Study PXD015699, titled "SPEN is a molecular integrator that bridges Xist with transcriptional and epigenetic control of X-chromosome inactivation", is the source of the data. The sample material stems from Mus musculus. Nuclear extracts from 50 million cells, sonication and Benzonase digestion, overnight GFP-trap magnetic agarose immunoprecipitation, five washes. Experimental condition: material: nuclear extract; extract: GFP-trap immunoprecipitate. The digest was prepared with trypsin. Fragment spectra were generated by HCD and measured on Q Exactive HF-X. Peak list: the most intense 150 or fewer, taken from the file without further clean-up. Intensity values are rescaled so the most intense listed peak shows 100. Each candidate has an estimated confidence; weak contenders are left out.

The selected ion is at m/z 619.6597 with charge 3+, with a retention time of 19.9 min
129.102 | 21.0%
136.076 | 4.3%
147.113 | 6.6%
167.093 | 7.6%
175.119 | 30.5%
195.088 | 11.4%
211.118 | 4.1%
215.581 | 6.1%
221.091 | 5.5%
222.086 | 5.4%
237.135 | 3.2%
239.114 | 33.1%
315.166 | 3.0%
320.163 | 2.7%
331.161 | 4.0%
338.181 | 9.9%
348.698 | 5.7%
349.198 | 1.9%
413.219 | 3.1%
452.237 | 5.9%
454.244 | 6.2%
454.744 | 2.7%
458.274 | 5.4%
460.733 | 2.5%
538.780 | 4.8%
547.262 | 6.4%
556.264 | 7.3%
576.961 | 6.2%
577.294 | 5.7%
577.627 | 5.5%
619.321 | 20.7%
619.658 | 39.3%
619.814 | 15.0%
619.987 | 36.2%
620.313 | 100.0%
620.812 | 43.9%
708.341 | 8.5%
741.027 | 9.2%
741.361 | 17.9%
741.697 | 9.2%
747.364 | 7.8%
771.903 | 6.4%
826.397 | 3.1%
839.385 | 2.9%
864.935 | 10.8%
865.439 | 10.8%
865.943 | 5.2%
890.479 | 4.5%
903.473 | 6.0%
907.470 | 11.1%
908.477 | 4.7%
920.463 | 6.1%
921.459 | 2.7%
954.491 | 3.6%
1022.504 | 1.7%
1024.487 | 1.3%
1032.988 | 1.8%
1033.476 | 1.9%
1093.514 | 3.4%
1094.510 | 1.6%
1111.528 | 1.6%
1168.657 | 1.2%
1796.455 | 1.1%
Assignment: KGEPEREKPGVESMRK (strong)
Molecular formula: C77H133N25O26S
Monoisotopic mass: 1855.9574 Da
Precursor error: -0.1 ppm
Explained intensity: 28%
Bonds covered: 5 of 15
Source protein: Nck-associated protein 1 (Nckap1, P28660)
Location: 652-667
Protein's organism: Mus musculus
Neutral mass: 1855.957 Da
Residues whose order the peaks leave open: G2-E3, P4-E7, P9-R15
Annotated peaks:
147.113 → y1
903.473 → y8
452.237 → y8++
771.903 → y13++
864.935 → y15++
576.961 → y15+++
315.166 → b3
826.397 → b7
954.491 → b8
129.102 → y1-H2O
619.658 → p+++
577.294 → y15+++ isotope
577.627 → y15+++ 2nd isotope
619.987 → p+++ isotope
865.439 → y15++ isotope
865.943 → y15++ 2nd isotope